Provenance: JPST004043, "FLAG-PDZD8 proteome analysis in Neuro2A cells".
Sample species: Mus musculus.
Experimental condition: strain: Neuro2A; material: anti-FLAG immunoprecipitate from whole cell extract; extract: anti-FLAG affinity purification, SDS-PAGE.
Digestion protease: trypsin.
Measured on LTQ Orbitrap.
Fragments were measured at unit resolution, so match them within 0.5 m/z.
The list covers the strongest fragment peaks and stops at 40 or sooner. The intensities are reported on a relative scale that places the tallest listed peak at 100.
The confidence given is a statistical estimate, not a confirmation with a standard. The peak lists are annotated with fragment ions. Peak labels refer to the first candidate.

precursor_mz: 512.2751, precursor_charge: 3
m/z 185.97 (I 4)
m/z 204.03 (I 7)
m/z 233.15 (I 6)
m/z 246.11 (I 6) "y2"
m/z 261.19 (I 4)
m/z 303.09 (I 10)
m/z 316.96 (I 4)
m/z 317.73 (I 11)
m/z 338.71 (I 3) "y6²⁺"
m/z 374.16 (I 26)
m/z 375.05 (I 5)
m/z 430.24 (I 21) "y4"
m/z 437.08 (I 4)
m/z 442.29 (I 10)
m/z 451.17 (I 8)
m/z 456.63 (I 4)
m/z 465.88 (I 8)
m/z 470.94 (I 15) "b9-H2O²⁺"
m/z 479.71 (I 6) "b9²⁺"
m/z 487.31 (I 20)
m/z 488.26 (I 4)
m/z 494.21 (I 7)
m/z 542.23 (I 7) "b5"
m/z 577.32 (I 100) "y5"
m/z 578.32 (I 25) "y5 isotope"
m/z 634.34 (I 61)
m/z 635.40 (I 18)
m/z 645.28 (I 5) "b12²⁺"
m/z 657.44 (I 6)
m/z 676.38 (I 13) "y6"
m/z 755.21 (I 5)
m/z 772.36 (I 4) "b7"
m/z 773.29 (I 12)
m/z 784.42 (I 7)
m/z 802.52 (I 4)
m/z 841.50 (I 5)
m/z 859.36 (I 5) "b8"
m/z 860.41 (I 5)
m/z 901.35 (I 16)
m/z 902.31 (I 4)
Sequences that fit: {"(+57.02)-KEGGLDDSVFIAVK": "85%"}
PTMs: carbamidomethylation on the N-terminus
Precursor error: -0.3 ppm
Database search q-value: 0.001
Protein match: PDZ domain-containing protein 8 (Pdzd8, B9EJ80)
Location: 997-1010
Organism: Mus musculus
Measured neutral mass: 1533.803 Da
Stretches of unproven order: K1-L5, I11-A12, V13-K14